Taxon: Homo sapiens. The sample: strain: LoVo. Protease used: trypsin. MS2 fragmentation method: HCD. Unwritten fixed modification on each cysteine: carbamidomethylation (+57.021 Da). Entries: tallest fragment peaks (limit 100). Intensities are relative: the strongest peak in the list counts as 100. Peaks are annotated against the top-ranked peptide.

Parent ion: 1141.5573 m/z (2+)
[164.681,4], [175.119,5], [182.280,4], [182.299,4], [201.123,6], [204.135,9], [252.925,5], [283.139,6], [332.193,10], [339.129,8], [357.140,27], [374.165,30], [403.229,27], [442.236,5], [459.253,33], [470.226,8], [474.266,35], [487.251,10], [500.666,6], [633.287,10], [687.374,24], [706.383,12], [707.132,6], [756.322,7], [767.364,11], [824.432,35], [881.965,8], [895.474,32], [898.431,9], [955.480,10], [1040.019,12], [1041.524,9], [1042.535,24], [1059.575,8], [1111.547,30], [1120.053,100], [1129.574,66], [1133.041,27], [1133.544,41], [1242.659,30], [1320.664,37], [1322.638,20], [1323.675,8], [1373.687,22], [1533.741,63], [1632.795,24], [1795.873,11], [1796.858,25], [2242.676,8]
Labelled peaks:
internal-IS 201.12
y2 204.14
y3 332.19
b3-NH3 357.14
b3 374.17
y4 403.23
a4 459.25
b4-NH3 470.23
y5 474.27
b4 487.25
b5-NH3 633.29
y7 687.37
y14²⁺ 767.36
y8 824.43
y9 895.47
y16²⁺ 898.43
y10 1042.54
y11-H2O 1111.55
y11 1129.57
p-NH3²⁺ 1133.04
p-NH3²⁺ isotope 1133.54
y12 1242.66
y13 1373.69
y14 1533.74
y15 1632.80
y16 1795.87
Call: [+43.0058]-KSDIYVCMISFAHNVAAQGK (prob. 0.99)
Explained intensity: 67%
Residues whose order the peaks leave open: K1-D3, N14-V15, G19-K20